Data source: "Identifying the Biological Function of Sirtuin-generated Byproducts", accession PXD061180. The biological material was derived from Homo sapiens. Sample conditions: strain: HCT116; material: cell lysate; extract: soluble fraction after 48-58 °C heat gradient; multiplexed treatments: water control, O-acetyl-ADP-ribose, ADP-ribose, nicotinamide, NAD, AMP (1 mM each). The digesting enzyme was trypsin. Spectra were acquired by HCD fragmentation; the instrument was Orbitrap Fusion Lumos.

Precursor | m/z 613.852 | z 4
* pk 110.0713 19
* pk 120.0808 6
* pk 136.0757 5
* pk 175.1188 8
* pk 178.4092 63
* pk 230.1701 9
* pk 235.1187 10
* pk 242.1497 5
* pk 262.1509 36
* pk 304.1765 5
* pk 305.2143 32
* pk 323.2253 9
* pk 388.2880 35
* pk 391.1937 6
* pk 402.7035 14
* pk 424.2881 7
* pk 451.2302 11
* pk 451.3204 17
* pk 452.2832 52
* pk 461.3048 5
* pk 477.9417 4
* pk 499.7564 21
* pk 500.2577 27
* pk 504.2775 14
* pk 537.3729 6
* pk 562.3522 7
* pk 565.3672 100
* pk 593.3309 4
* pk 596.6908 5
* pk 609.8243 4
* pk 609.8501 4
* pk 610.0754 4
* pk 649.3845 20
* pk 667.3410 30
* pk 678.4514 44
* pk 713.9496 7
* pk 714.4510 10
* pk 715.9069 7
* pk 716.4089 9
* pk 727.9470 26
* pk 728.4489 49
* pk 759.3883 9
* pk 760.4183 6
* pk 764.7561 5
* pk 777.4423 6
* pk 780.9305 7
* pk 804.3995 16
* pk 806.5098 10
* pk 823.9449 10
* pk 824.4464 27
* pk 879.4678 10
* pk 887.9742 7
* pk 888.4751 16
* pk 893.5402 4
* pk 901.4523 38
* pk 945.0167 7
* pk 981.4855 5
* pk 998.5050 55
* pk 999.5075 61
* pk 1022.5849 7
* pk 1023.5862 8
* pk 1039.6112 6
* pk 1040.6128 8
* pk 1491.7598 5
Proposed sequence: (+304.21)-FIIQSEK(+304.21)PPHYLESR (99%)
Mods: a TMTpro tag on the N-terminus and a TMTpro tag on K7
Chemical formula: C101[13C]14H180N24[15N]4O30
Bond coverage: 14 of 14
Taxon: Homo sapiens
Neutral mass: 2451.379 Da
Stretches of unproven order: none
Peaks accounted for: b(2) at 565.3672; y(8) isotope at 999.5075; y(8) at 998.5050; b(1) at 452.2832; b(3) at 678.4514; y(7) at 901.4523; y(2) at 262.1509; cleaved tag at 305.2143; y(5) at 667.3410; b(7)^2 at 727.9470; y(8)^2 at 499.7564; SEK(+304.21) internal at 649.3845; H immonium at 110.0713; y(6) at 804.3995; y(4) at 504.2775; y(6)^2 at 402.7035; y(7)^2 at 451.2302; y(12)-NH3^2 at 879.4678; b(4) at 806.5098; y(11)^2 at 823.9449; PH internal at 235.1187; y(9)^2 isotope at 716.4089; y(1) at 175.1188; b(6) isotope at 1023.5862; a(1) at 424.2881; y(9)^2 at 715.9069; y(12)^2 at 887.9742; EK(+304.21) internal at 562.3522; b(6) at 1022.5849; F immonium at 120.0808; QSEK(+304.21) internal at 777.4423; a(2) at 537.3729; y(3) at 391.1937; IQ internal at 242.1497; y(8)-NH3 at 981.4855; Y immonium at 136.0757; b(5) at 893.5402